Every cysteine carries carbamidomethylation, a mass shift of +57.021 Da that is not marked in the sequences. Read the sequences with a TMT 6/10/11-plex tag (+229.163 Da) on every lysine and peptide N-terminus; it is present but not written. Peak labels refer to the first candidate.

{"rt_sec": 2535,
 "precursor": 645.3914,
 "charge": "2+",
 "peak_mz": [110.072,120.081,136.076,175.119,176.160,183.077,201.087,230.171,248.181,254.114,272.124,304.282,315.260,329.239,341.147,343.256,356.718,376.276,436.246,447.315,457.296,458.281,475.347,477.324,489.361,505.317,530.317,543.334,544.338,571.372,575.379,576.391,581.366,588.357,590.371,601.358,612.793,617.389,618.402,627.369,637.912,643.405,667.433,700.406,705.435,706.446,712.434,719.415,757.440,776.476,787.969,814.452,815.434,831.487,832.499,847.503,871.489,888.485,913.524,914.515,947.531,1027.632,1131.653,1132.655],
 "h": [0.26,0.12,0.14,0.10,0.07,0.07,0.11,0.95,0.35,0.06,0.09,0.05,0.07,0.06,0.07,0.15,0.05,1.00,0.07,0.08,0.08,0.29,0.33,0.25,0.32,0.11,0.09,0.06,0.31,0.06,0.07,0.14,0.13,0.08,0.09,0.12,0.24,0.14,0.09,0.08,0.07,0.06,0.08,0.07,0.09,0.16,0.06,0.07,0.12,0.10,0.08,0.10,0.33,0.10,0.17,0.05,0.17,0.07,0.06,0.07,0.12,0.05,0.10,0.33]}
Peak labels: 376.28: y1, 475.35: y2, 590.37: y3, 719.42: y4, 832.50: y5, 947.53: y6, 343.26: b1, 458.28: b2, 571.37: b3, 700.41: b4, 815.43: b5, 914.52: b6, 315.26: a1, 230.17: cleaved tag
Likeliest peptide: LDLEDVK
Assignment confidence: 0.99
Calculated monoisotopic mass: 1288.7644 Da
Explained intensity: 39%
Bond coverage: 6 of 6
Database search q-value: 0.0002
Source protein: RCG56136, isoform CRA_a (Tmf1, A6IBF4)
Order not fixed by the main ion series: none

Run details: The sample was sourced from Rattus norvegicus. Sample details: material: adenohypophysis; multiplexed conditions: negative control and GnRH (gonadorelin) treated. Digested with trypsin. Instrument = Q Exactive HF; fragmentation = HCD.